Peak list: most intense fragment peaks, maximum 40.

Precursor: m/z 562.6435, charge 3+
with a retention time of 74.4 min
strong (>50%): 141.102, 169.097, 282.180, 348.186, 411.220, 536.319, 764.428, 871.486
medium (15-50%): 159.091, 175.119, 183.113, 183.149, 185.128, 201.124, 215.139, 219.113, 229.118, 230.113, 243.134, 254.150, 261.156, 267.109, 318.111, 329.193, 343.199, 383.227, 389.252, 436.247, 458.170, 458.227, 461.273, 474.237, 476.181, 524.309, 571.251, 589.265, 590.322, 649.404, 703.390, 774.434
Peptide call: ISAAMDIIPALEISNK
Est. probability: 99%
Intensity explained: 56% | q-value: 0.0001 | From protein: Heat shock protein 60 (MMYC01_201385, A0A175WCI9) | Location: 253-268 | Organism: Madurella mycetomatis | Order not fixed by the main ion series: I1-S2, N15-K16
Assignments: b2-H2O = 183.113; b2 = 201.124; internal-SAA = 230.113; b3-H2O = 254.150; y2 = 261.156; internal-IPA = 282.180; internal-AMD = 318.111; b4 = 343.199; y3 = 348.186; internal-PALE = 411.220; y8++ = 436.247; y4 = 461.273; b5 = 474.237; internal-PALEI = 524.309; b6-H2O = 571.251; b6 = 589.265; y5 = 590.322; y6 = 703.390; y7 = 774.434; y8 = 871.486

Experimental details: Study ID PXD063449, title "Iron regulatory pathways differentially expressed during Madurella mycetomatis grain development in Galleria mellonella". The sample was sourced from Madurella mycetomatis. Recorded for this sample: strain: MM55; material: mycelia; treatment: iron limitation; time: 7 days; medium: iron-deplete yeast nitrogen base with glucose and glutamine, pH 6.5; extract: SDS lysate, FASP tryptic digest. The proteins were cleaved with trypsin. MS/MS on Q Exactive, fragmentation by HCD.